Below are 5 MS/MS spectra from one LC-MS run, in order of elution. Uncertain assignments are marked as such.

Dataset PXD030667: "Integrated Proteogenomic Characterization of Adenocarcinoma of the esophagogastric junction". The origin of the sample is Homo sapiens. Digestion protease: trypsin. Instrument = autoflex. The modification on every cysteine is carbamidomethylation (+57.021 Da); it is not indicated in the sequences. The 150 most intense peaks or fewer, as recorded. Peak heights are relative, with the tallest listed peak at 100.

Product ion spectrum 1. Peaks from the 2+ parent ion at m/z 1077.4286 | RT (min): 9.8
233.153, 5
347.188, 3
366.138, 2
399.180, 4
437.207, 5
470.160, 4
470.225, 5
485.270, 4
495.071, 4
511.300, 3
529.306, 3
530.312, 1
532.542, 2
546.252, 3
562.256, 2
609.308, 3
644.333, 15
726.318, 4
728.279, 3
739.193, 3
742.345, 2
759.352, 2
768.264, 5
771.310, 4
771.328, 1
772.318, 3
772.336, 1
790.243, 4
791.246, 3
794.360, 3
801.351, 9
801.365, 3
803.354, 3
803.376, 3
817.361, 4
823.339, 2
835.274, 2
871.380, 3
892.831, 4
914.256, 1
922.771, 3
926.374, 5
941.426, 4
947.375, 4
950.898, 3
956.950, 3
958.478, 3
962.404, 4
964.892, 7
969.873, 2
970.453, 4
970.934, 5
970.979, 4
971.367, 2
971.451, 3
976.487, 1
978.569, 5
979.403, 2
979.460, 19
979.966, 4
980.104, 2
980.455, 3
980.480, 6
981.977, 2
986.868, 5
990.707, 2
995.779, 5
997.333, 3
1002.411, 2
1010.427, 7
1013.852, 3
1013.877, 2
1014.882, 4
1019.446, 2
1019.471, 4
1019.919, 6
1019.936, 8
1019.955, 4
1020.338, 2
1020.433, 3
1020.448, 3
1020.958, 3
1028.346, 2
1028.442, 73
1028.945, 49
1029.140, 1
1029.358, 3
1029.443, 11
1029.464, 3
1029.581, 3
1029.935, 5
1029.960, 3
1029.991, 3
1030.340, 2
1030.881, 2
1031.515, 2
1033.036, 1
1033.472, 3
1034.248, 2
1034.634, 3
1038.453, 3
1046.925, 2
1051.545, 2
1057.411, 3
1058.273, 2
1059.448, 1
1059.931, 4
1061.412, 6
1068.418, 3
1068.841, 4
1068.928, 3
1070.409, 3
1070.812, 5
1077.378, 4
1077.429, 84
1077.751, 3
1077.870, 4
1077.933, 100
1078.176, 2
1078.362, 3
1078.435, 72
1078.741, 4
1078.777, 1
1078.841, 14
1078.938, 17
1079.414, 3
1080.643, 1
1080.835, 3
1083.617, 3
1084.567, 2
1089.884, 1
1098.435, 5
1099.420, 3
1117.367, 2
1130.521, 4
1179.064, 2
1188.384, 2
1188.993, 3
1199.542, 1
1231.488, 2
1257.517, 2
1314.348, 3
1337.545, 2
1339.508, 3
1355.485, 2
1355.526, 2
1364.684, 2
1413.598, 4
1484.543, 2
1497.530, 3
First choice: KSSS(ph)ISEEKGDS(ph)DDEKPR [low, 45%] or KSS(ph)SISEEKGDS(ph)DDEKPR [very low, 25%] or KS(ph)SSISEEKGDS(ph)DDEKPR [very low, 25%]
Peak annotations under the best match: b4 470.160, internal-DEKP 470.225, b5-98 485.270, y4-18 511.300, y4 529.306, y4 13C 530.312, y5 644.333, y6-17 742.345, y6 759.352, y7 926.374, b9-98 958.478, y16^2+ 969.873, p-98^2+ 1028.442, p-98^2+ 13C 1028.945, p-98^2+ 13C2 1029.443, b9-18 1038.453, p-18^2+ 1068.418, p-18^2+ 13C 1068.928, p^2+ 1077.429, p^2+ 13C 1077.933, p^2+ 13C2 1078.435, b11-98 1130.521, y11-18 1337.545, y11 1355.526

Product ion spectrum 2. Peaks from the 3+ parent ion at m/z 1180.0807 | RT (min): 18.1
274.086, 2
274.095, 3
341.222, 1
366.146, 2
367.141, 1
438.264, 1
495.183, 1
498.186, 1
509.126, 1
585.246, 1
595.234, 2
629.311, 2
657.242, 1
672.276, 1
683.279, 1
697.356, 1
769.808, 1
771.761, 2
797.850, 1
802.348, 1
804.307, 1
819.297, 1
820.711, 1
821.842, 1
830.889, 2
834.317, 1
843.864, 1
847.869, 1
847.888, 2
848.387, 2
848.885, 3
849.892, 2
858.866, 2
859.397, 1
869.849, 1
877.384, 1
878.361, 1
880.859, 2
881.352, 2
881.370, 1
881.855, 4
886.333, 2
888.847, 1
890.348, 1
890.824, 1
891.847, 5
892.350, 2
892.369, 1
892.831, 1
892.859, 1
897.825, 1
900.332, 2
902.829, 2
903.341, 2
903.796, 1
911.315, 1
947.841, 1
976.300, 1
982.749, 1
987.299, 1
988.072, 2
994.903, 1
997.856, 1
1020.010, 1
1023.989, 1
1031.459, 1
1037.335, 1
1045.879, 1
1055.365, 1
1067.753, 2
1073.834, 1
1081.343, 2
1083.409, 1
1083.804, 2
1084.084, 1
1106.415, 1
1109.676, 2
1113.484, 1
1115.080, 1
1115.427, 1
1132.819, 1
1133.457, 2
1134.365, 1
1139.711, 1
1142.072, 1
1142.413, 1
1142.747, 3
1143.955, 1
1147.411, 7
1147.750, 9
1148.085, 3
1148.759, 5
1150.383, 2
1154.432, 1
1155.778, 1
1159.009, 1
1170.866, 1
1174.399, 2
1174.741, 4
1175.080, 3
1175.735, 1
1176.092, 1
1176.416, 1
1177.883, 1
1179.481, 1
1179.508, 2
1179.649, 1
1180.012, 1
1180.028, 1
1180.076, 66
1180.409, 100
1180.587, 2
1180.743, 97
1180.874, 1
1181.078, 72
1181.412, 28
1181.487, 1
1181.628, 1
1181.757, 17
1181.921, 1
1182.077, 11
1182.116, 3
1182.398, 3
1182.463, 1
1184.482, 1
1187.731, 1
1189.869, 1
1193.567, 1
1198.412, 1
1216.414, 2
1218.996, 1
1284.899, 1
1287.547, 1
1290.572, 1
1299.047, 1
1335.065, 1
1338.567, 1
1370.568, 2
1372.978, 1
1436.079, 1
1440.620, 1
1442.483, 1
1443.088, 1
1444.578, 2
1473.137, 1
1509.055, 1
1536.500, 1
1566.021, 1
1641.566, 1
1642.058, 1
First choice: KEPDDSRDEDEDEDESS(ph)EEDS(ph)EDEEPPPK [very low, 25%] or KEPDDSRDEDEDEDES(ph)SEEDS(ph)EDEEPPPK [very low, 15%] or KEPDDSRDEDEDEDES(ph)S(ph)EEDSEDEEPPPK [very low, 15%]
Peak annotations under the best match: y3 341.222, y4 438.264, b5 585.246, b6 672.276, b15^2+ 902.829, p-98^3+ 1147.411, p-98^3+ 13C 1147.750, p-98^3+ 13C2 1148.085, b19-17^2+ 1150.383, p-17^3+ 1174.399, p-17^3+ 13C 1174.741, p-17^3+ 13C2 1175.080, p^3+ 1180.076, p^3+ 13C 1180.409, p^3+ 13C2 1180.743, p^3+ 13C3 1181.078, b20^2+ 1216.414, b23-98^2+ 1372.978

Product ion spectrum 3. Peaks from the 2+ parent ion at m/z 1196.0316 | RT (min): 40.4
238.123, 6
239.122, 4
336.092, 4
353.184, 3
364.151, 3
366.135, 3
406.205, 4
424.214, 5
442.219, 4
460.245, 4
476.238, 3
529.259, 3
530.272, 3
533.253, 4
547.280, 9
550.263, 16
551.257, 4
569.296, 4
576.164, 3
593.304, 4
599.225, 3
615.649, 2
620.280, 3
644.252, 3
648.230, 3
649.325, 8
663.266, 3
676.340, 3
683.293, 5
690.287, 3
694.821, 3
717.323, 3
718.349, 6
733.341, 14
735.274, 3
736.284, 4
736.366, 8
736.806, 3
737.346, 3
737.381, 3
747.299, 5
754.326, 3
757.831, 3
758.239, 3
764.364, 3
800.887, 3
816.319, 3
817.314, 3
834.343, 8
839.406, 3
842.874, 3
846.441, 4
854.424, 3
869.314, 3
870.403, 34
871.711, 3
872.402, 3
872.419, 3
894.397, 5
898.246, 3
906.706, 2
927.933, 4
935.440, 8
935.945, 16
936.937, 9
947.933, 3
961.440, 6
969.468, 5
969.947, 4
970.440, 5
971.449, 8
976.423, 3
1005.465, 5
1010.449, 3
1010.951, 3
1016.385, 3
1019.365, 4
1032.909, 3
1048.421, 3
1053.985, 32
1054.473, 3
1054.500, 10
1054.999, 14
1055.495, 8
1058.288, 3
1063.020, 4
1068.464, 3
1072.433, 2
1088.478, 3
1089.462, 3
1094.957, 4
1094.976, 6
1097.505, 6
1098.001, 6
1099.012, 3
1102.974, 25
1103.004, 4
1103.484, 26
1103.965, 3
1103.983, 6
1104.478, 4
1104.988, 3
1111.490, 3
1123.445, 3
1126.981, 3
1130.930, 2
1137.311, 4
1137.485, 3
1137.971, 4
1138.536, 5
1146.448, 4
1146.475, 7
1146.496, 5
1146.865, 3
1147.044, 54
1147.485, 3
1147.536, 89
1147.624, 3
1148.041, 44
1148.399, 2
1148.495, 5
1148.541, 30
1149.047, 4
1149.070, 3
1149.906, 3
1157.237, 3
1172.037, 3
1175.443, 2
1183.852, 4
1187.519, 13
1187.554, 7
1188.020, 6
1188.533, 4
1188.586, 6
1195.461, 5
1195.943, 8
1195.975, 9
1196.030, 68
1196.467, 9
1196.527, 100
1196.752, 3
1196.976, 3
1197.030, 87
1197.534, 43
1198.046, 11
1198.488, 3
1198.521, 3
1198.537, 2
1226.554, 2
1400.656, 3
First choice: VSPAS(ph)PAGSPSADFAVHGESLGDR [very high, 98%]
Peak annotations: internal-PAS(ph) 336.092, b5-98 424.214, y4 460.245, y5 547.280, b8-98 649.325, b7 690.287, y7 733.341, b9-98 736.366, b8 747.299, b9-18 816.319, b9 834.343, y17-17^2+ 842.874, y8 870.403, y19^2+ 935.440, y19^2+ 13C 935.945, y9 969.468, y20-98^2+ 969.947, y21-98^2+ 1005.465, y22-98^2+ 1053.985, y21^2+ 1054.473, b12 1089.462, y23-98^2+ 1097.505, y23-98^2+ 13C 1098.001, y22^2+ 1102.974, y22^2+ 13C 1103.484, y22^2+ 13C2 1103.983, y22^2+ 13C3 1104.478, y23-18^2+ 1137.485, y23-17^2+ 1137.971, y23^2+ 1146.496, p-98^2+ 1147.044, p-98^2+ 13C 1147.536, p-98^2+ 13C2 1148.041, p-98^2+ 13C3 1148.541, p-17^2+ 1187.519, y11 1187.554, p-17^2+ 13C 1188.020, p^2+ 1196.030, p^2+ 13C 1196.527, p^2+ 13C2 1197.030, p^2+ 13C3 1197.534

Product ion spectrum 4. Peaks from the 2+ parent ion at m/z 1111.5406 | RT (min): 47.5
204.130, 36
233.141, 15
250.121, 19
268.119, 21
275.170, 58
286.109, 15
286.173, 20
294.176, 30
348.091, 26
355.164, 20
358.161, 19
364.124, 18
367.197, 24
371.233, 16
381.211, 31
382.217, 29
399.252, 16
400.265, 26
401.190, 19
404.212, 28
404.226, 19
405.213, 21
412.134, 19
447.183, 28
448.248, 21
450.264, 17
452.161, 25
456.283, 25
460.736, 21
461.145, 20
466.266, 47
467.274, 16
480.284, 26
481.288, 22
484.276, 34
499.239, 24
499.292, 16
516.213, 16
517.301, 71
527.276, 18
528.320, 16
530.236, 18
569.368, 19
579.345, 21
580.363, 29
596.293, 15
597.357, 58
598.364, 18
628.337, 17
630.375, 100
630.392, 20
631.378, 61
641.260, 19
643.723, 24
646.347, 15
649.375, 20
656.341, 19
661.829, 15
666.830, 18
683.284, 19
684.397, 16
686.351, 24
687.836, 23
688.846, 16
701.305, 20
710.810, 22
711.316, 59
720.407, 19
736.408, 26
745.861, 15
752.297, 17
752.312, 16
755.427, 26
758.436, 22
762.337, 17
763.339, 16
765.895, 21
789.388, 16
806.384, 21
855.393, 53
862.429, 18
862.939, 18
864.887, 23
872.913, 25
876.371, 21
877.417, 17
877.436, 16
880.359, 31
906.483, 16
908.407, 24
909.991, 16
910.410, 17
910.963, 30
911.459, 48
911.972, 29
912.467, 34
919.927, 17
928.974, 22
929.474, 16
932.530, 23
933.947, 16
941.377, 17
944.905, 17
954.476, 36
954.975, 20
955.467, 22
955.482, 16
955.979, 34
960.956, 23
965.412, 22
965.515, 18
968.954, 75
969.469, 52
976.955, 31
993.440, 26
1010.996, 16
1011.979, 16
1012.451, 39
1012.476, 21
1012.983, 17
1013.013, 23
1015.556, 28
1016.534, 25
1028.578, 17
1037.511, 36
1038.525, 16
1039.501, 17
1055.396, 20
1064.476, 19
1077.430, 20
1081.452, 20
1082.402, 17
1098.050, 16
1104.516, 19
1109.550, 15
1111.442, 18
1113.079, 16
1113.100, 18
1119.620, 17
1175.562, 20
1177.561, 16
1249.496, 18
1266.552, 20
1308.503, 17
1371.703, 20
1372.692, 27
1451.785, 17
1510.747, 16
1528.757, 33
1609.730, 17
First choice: VVSPTISS(ph)PVCQEQLIEAGK [moderate, 70%] or VVSPTIS(ph)SPVCQEQLIEAGK [very low, 30%]
Peak annotations under the best match: y2 204.130, y3 275.170, b3 286.173, internal-S(ph)PV 364.124, y4 404.212, a5 456.283, b5-18 466.266, b5-18 13C 467.274, b5 484.276, y5-18 499.292, y5 517.301, b6-18 579.345, b6 597.357, b6 13C 598.364, y6 630.375, y6 13C 631.378, b7 684.397, y12^2+ 686.351, y7 758.436, y17^2+ 968.954, y18^2+ 1012.476, y18^2+ 13C 1012.983, y19-98^2+ 1013.013, y9 1015.556, b11-98 1109.550, y10 1175.562, y12 1371.703

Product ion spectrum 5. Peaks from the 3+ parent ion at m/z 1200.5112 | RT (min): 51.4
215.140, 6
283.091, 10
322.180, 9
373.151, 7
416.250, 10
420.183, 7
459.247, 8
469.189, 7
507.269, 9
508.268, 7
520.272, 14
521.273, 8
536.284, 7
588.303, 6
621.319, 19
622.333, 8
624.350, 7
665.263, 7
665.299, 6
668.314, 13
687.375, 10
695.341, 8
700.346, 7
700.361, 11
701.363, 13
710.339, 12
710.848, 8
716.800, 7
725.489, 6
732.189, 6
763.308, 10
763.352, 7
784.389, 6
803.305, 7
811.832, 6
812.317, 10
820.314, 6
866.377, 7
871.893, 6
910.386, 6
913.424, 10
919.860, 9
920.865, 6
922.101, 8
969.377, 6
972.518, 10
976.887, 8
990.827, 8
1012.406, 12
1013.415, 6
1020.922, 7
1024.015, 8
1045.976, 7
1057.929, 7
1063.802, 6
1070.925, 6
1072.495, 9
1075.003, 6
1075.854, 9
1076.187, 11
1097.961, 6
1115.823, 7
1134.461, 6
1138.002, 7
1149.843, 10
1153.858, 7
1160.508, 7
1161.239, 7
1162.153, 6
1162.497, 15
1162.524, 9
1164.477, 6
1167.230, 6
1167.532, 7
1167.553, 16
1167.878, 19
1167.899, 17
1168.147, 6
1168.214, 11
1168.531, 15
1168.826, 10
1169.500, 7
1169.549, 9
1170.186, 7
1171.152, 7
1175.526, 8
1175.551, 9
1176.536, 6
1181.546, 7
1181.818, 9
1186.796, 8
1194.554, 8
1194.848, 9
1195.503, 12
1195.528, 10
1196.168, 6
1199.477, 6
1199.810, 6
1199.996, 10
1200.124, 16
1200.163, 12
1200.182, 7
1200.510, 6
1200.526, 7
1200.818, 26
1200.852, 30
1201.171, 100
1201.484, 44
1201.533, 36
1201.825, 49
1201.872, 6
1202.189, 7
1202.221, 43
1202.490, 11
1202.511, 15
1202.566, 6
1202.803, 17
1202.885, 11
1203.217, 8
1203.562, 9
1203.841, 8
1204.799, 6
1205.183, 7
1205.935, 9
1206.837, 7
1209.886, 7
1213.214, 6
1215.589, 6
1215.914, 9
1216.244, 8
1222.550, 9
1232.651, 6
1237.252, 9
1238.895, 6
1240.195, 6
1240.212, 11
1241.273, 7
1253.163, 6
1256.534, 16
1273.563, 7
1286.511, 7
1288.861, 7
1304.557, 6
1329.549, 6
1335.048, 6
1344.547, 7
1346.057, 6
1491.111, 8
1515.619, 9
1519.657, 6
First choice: AHIANPS(ph)GASTECFVTDNADGTYQVEYTPFEK [very low, 35%] or AHIANPSGAS(ph)TECFVTDNADGTYQVEYTPFEK [very low, 30%] or AHIANPSGAST(ph)ECFVTDNADGTYQVEYTPFEK [very low, 10%]
Peak annotations under the best match: y4 520.272, y4 13C 521.273, y5 621.319, b15^2+ 811.832, y7 913.424, b17^2+ 919.860, b10-17 969.377, b18^2+ 976.887, b19^2+ 1012.406, b20-98^2+ 1020.922, p^3+ 1200.510, b25-18^2+ 1335.048